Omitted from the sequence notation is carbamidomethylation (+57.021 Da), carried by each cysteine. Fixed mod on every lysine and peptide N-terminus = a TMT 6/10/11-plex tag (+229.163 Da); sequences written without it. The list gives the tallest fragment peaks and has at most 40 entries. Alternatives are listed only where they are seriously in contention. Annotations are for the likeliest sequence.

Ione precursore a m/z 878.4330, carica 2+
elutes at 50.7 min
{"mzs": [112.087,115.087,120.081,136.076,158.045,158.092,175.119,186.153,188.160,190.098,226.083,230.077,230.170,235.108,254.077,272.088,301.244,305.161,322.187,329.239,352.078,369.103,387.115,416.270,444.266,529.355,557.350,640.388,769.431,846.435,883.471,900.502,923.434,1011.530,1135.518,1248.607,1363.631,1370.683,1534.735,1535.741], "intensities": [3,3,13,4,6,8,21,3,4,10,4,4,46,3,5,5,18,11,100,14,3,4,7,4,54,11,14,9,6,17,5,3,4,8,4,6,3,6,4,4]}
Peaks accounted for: 112.09 -> imm(R-NH3), 120.08 -> imm(F), 158.09 -> y1-NH3, 175.12 -> y1, 230.17 -> intact tag, 301.24 -> a1, 305.16 -> y2-NH3, 322.19 -> y2, 329.24 -> b1, 416.27 -> a2, 444.27 -> b2, 529.36 -> a3, 557.35 -> b3, 640.39 -> b4-CH4SO, 769.43 -> b5-CH4SO, 846.44 -> precursor-CH4SO 2+, 883.47 -> b6-CH4SO, 923.43 -> y7, 1011.53 -> b7-CH4SO, 1135.52 -> y9-CH4SO, 1248.61 -> y10-CH4SO, 1363.63 -> y11-CH4SO, 1370.68 -> b10-CH4SO
Match: VDIM[+15.9949]ENQIMDFR (98%)
Modified residues: oxidation on M4
Calculated mass: 1754.8534 Da
Precursor error: -1.1 ppm
Matched intensity: 84%
Bonds covered: 6 of 11
Neutral mass: 1754.851 Da

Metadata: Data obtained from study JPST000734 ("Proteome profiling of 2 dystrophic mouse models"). Sample source (organism): Mus musculus. The sample: strain: C57BL/6 background; material: tibialis anterior muscle; health: mixed: healthy and Duchenne muscular dystrophy models; time: 80 weeks of age; multiplexed genotypes: wild type, mdx, mdx52 (3 mice each); fraction: IEF fraction 14. The proteins underwent trypsin digestion. Acquisition: HCD on Q Exactive.